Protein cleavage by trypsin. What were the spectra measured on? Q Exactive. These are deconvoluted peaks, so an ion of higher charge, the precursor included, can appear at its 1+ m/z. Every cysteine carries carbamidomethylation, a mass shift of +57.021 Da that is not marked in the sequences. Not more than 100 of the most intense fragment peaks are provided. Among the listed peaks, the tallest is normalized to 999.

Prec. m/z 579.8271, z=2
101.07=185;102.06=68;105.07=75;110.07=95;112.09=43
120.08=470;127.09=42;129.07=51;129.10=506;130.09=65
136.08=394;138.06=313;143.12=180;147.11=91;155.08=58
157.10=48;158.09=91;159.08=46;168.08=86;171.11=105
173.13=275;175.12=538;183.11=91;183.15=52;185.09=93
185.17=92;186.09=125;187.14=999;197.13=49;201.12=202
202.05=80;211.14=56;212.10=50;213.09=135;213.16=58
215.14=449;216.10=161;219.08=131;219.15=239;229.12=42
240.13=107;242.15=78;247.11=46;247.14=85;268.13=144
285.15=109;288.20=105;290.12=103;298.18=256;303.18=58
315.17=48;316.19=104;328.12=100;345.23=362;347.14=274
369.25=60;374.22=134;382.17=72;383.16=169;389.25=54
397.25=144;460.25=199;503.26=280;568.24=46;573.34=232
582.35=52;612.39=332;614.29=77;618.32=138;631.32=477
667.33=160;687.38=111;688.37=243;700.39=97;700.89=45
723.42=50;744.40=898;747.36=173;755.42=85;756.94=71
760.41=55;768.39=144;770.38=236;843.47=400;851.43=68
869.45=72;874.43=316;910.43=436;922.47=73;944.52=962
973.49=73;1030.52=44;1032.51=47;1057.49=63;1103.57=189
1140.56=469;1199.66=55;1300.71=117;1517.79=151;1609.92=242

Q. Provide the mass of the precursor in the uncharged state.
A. By the relation M = (m/z − 1.00728) × 2, M is 1157.640 Da.

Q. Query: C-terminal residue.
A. R, that is, arginine.

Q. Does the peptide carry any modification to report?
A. No reportable modification.

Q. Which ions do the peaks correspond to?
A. 101.07 = imm Q, 102.06 = imm E, 112.09 = imm R-NH3, 158.09 = y(1)-NH3, 175.12 = y(1), 187.14 = a(2), 197.13 = b(2)-H2O, 215.14 = b(2), 298.18 = b(3)-H2O, 303.18 = y(2), 316.19 = b(3), 374.22 = y(3), 397.25 = b(4)-H2O, 503.26 = y(4), 614.29 = y(5)-NH3, 631.32 = y(5), 744.40 = y(6), 843.47 = y(7), 944.52 = y(8)

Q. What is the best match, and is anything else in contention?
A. TLTVLQEAQR (confidence 99%)

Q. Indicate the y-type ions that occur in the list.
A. y1, y2, y3, y4, y5, y6, y7 and y8.